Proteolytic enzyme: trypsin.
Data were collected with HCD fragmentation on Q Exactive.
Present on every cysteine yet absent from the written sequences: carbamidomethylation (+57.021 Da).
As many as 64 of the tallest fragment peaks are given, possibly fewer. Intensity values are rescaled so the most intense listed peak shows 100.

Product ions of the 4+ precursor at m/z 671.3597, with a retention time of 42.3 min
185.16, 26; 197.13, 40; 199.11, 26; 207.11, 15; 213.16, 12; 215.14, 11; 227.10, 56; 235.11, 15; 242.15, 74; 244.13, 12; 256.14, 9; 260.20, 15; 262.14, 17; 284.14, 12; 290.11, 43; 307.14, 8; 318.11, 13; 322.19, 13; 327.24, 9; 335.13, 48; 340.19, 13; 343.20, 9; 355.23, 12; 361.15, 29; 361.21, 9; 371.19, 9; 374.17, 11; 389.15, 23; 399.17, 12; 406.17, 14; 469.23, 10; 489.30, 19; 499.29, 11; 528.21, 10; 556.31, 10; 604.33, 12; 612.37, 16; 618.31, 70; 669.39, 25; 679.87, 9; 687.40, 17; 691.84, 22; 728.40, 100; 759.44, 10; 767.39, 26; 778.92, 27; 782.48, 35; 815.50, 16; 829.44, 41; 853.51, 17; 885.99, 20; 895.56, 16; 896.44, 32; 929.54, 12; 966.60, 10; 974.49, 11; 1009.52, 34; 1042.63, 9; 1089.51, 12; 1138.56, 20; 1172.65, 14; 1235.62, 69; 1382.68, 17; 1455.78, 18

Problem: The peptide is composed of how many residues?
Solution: Its length is 23 residues.

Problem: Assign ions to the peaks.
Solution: y2 +DK 262.14; y3 +V 361.21; y4 +K 489.30; y5 +D 604.33; y6 +Y 767.39; y7 +E 896.44; y8 +I 1009.52; y9 +E 1138.56; y10 +P 1235.62; y10^2+ 618.31; y11 +F 1382.68; y11^2+ 691.84; b3 +GNY 335.13; b4 +A 406.17; y2-18 244.13; y3-18 343.20; b3-17 318.11; b4-17 389.15; a3 307.14; ALG internal 242.15; PEI internal 340.19; QLI internal 355.23; EQL internal 371.19; FPE internal 374.17; PEIE internal 469.23; IKEQ internal 499.29

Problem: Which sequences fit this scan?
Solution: GNYALGIKEQLIFPEIEYDKVDK (99%)